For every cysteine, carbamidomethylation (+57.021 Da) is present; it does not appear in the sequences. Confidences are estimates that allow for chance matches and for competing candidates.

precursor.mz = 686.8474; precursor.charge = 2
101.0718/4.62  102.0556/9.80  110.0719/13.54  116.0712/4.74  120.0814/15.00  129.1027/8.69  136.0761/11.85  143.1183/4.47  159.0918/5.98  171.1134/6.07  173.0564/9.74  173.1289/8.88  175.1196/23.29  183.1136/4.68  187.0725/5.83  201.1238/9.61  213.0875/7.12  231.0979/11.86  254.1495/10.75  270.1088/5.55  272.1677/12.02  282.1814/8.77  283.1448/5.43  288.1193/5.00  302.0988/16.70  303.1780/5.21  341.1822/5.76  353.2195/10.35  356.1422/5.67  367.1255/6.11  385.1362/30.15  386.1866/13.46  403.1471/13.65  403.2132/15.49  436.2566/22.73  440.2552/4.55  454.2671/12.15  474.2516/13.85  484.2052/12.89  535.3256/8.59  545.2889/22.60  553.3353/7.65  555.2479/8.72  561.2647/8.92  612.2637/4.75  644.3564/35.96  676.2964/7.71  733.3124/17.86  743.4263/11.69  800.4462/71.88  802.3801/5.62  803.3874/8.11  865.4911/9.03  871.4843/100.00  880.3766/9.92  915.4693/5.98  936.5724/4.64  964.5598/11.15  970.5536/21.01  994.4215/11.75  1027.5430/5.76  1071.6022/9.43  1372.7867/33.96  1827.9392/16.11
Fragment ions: 175.1196 = y1 +R | 403.2132 = y3 +PM | 474.2516 = y4 +A | 545.2889 = y5 +A | 644.3564 = y6 +V | 743.4263 = y7 +V | 800.4462 = y8 +G | 871.4843 = y9 +A | 970.5536 = y10 +V | 1071.6022 = y11 +T | 173.0564 = b2 +DG | 302.0988 = b3 +E | 403.1471 = b4 +T | 386.1866 = y3-NH3 | 385.1362 = b4-H2O | 484.2052 = b5-H2O | 555.2479 = b6-H2O | 612.2637 = b7-H2O | 143.1183 = internal VA-CO | 171.1134 = internal VA | 173.1289 = internal TV-CO | 183.1136 = internal TV-H2O | 187.0725 = internal GE | 201.1238 = internal TV | 213.0875 = internal ET-H2O | 231.0979 = internal ET | 270.1088 = internal GET-H2O | 288.1193 = internal GET | 102.0556 = imm(E)
Candidate: DGETVAGVVAAPMR (secure, 99%)
Modifications: none; Molecular formula: C57H97N17O20S; Monoisotopic mass: 1371.6816 Da; Precursor error: -1.0 ppm; Protein's organism: Streptomyces rimosus; Order not shown by the fragments: D1-G2, P12-M13

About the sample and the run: Organism(s): Streptomyces rimosus subsp. rimosus. Sample details: material: cells. Digest: trypsin. What were the spectra measured on? Q Exactive HF. Note that fragments of known charge are reported as if singly charged.